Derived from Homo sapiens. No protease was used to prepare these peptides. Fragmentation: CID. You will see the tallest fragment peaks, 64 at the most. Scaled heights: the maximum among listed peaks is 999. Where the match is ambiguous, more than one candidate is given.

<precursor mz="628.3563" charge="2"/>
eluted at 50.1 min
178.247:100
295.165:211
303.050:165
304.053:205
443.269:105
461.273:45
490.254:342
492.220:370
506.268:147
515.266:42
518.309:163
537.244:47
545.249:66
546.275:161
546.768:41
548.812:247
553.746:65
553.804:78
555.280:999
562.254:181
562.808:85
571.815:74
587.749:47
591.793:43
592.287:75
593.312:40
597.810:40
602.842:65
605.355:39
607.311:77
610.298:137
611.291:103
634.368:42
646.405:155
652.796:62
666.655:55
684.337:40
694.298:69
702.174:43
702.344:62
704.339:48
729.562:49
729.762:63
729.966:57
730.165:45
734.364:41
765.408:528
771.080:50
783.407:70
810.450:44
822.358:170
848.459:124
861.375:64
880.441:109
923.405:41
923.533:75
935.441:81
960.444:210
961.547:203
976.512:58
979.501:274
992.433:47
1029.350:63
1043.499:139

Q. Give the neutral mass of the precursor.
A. Multiplying (m/z − 1.00728) by 2 gives a neutral mass of 1254.698 Da.

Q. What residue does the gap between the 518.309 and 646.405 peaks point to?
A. A gap of 128.096 fits lysine (K), residue mass 128.095.

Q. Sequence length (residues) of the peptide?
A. Peptide length = 10 residues.

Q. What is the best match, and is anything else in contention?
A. TRFLKSDIYL (0.99)

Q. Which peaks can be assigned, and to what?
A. y_2 at 295.165 | b_4 at 518.309 | b_9-H2O(2+) at 553.804 | b_9(2+) at 562.808 | b_5 at 646.405 | b_7 at 848.459 | b_8 at 961.547
Another precursor seems to contribute: GRYDMAQLRF, charge 2, m/z 628.81; its peaks: b_4 at 492.220 | y_5 at 634.368 | b_6 at 694.298 | y_6 at 765.408 | b_7 at 822.358 | b_8 at 935.441 | y_8 at 1043.499